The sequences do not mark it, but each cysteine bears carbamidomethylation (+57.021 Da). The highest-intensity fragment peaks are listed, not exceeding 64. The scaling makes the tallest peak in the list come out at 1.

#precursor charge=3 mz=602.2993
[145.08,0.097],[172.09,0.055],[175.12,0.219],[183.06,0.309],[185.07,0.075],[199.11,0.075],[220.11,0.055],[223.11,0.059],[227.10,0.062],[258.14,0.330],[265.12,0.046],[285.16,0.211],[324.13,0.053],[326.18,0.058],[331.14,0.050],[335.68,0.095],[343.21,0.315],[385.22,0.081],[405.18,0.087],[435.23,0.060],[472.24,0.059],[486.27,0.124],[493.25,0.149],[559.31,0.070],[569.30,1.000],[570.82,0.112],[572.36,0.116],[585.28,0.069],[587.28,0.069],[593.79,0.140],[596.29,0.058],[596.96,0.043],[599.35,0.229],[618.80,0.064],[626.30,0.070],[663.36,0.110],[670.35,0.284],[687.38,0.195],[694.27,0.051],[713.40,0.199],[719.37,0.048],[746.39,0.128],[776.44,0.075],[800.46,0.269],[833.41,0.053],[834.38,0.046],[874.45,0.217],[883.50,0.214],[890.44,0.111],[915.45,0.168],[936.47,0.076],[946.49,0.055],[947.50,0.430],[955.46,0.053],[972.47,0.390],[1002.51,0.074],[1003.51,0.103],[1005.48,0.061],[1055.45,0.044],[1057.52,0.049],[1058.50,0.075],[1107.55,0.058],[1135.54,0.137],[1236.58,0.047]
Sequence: RIDTLNSDGYTPEPAR, 99%
Modifications: none | Formula: C76H121N23O28 | Precursor error: +0.5 ppm | From protein: Tyrosine-protein kinase ZAP-70 (ZAP70, P43403) | Species: Homo sapiens | Neutral mass: 1803.876 Da | Order not fixed by the main ion series: R1-D3, S7-D8, P12-E13, P14-A15
Ions assigned: 175.12 y1 | 199.11 int. TP | 227.10 int. PE | 265.12 int. YT | 285.16 y5^2+ | 326.18 y3-17 | 335.68 y6^2+ | 343.21 y3 | 385.22 b3 | 486.27 b4 | 569.30 y5 | 596.29 p-18^3+ | 599.35 b5 | 618.80 b11^2+ | 670.35 y6 | 713.40 b6 | 833.41 y7 | 890.44 y8 | 915.45 b8 | 955.46 b9-17 | 972.47 b9 | 1135.54 b10 | 1236.58 b11

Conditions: The sample was obtained from Homo sapiens. Experimental condition: run type: fraction series; strain: Jurkat; material: cell lysate; extract: ubiquitinated peptides (COFRADIC enrichment); method: Q Exactive. Enzyme: trypsin. Dissociation method: HCD.